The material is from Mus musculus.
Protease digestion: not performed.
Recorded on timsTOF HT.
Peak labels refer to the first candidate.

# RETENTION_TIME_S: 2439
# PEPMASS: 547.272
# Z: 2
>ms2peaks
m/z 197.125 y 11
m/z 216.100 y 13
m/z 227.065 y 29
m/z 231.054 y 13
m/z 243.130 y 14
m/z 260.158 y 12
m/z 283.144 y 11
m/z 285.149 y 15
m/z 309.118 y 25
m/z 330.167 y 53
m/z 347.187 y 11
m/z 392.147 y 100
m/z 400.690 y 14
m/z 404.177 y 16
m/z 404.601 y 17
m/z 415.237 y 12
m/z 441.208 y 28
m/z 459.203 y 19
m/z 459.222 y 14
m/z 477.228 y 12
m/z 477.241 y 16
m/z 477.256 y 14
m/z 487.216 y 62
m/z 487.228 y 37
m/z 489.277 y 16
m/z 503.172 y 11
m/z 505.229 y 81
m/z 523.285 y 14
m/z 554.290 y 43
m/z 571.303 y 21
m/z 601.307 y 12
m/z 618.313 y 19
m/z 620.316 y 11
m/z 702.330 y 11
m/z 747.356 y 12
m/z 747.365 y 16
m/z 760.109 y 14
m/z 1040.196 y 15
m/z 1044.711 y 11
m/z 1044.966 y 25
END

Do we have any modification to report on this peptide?
No.

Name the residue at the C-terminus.
Leucine or isoleucine (L/I)

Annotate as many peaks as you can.
260.158 is y2 +QL, 347.187 is y3 +S, 392.147 is b3 +EDF, 505.229 is b4 +L, 618.313 is b5 +L, 747.356 is b6 +E, 243.130 is y2-NH3, 330.167 is y3-NH3, 459.203 is y4-NH3, 571.303 is y5-H2O, 227.065 is b2-H2O, 487.216 is b4-H2O

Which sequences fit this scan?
{"EDFLLESQL": 0.99}